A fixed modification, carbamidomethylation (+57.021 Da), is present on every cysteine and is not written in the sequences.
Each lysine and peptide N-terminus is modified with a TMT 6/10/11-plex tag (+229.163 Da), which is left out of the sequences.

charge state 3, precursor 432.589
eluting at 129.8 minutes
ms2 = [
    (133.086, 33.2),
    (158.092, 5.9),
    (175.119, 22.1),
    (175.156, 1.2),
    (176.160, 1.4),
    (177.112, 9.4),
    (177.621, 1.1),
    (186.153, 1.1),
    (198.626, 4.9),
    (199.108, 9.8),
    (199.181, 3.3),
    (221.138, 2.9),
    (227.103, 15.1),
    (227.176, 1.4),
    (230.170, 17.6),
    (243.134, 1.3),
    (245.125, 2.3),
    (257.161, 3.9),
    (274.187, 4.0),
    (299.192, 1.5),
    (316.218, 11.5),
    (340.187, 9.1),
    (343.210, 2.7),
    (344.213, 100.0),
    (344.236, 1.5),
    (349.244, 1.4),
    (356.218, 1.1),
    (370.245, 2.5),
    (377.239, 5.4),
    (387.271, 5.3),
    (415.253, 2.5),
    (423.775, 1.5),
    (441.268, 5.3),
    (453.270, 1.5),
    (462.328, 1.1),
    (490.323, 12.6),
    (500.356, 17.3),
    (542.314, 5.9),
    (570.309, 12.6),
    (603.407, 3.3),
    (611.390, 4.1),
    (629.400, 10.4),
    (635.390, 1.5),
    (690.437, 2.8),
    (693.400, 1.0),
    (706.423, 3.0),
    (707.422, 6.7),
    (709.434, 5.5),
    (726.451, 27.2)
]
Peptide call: NPEPELLVR
Confidence: 0.99
Not ruled out: none in contention
Elemental formula: C55[13C]4H99N14[15N]O17
Calculated mass: 1294.7448 Da
Intensity explained: 73%
Cleavages seen: 8 of 8
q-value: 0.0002
Observed mass: 1294.745 Da
Peaks accounted for: {"y1 +R": 175.12, "y2 +V": 274.19, "y3 +L": 387.27, "y4 +L": 500.36, "y5 +E": 629.40, "y6 +P": 726.45, "b1 +N": 344.21, "b2 +P": 441.27, "b3 +E": 570.31, "y1-NH3": 158.09, "y2-NH3": 257.16, "y3-NH3": 370.25, "y5-H2O": 611.39, "a1": 316.22, "a3": 542.31, "internal-PE-CO": 199.11, "internal-LL-CO": 199.18, "internal-PE": 227.10, "internal-LL": 227.18, "internal-EL": 243.13, "internal-PEL": 340.19, "internal-ELL": 356.22, "internal-PELL": 453.27, "tag ion": 230.17}

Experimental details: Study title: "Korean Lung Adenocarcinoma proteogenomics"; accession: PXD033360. Species: Homo sapiens. Cleavage enzyme: trypsin. The mass spectrometer used was Q Exactive, with HCD as the fragmentation method.